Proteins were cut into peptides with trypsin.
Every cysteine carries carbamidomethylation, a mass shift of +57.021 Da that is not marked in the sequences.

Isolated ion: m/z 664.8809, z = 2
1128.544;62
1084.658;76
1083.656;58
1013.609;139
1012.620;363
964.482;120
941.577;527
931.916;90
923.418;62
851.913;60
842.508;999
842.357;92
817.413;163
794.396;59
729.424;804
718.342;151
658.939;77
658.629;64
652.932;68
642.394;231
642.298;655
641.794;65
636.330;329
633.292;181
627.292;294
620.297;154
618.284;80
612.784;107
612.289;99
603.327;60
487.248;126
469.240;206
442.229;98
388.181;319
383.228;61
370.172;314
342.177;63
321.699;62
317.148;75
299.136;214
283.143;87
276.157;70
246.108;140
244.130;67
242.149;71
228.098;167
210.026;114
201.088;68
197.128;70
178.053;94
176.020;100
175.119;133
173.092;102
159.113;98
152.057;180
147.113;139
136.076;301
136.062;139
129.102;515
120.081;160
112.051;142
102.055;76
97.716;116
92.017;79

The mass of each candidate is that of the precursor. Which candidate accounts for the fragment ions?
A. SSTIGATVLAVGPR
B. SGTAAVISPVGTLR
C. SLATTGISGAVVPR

Candidate B, SGTAAVISPVGTLR.

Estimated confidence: 99%
Identified fragments: y8 = 842.508; y7 = 729.424; y9 = 941.577; y10 = 1012.620; b5 = 388.181; b5-H2O = 370.172; y6 = 642.394; b4-H2O = 299.136; b6-H2O = 469.240; b3-H2O = 228.098; b3 = 246.108; y1 = 175.119; b6 = 487.248; TA internal = 173.092; y11 isotope = 1084.658; b4 = 317.148; AAV internal = 242.149; PV internal = 197.128; TAA internal = 244.130; y11 = 1083.656